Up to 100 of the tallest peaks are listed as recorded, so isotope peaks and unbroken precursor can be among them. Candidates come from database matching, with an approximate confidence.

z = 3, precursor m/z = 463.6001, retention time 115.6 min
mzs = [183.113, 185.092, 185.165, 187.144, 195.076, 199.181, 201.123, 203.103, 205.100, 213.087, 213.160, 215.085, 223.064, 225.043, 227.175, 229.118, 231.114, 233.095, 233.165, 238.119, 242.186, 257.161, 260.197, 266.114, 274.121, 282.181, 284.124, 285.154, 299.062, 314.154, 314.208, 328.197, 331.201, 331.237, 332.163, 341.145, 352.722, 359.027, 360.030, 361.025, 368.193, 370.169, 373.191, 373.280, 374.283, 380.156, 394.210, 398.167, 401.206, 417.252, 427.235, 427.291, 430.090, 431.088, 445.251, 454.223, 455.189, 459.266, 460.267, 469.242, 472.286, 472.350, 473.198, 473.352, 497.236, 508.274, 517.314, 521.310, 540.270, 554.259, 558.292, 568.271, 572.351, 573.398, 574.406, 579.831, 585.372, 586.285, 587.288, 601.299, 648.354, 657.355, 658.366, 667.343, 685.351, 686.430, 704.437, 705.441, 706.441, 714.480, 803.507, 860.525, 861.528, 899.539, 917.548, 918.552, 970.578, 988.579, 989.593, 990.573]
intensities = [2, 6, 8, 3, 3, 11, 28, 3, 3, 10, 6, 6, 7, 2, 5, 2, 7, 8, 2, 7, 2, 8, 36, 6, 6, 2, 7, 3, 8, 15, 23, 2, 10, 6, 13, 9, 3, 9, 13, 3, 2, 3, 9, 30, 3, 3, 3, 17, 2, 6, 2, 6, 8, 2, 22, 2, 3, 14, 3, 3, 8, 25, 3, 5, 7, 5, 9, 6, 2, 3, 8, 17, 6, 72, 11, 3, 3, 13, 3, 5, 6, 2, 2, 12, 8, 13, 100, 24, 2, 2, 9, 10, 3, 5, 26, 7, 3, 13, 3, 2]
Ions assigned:
* 260.197 = y2 +IK
* 373.280 = y3 +L
* 187.144 = y3^2
* 472.350 = y4 +V
* 573.398 = y5 +T
* 704.437 = y6 +M
* 352.722 = y6^2
* 803.507 = y7 +V
* 860.525 = y8 +G
* 917.548 = y9 +G
* 988.579 = y10 +A
* 401.206 = b4
* 586.285 = b7 +AGG
* 685.351 = b8 +V
* 242.186 = y2-18
* 686.430 = y6-18
* 899.539 = y9-18
* 970.578 = y10-18
* 568.271 = b7-18
* 667.343 = b8-18
* 558.292 = a7
* 657.355 = a8
* 183.113 = int TV-18
* 185.165 = int VL-28
* 199.181 = int LI-28
* 201.123 = int TV
* 205.100 = int MT-28
* 213.160 = int VL
* 215.085 = int MT-18
* 227.175 = int LI
* 231.114 = int VM
* 233.095 = int MT
* 285.154 = int AGGV
* 314.154 = int VMT-18
* 314.208 = int TVL
* 332.163 = int VMT
* 427.291 = int TVLI
* 445.251 = int MTVL
* 374.283 = y3 iso1
* 473.352 = y4 iso1
* 574.406 = y5 iso1
* 587.288 = b7 iso1
* 705.441 = y6 iso1
* 706.441 = y6 iso2
* 861.528 = y8 iso1
* 918.552 = y9 iso1
Sequence: GIETAGGVMTVLIK (firm)
Precursor error: +2.9 ppm | Matched intensity: 69% | Protein: Heat shock cognate 71 kDa protein (HSPA8, P11142) | Residues: 402-415 | Measured neutral mass: 1387.778 Da | Residues the ladder does not order: G1-T4, I13-K14

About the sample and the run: The sample was obtained from Homo sapiens. Conditions of this sample: run type: fraction series; material: cell lysate tryptic digest; method: 2D SCX-RP UHPLC-MS/MS, long gradients; fraction: SCX 20 mM salt step. The experiment used HCD for fragmentation.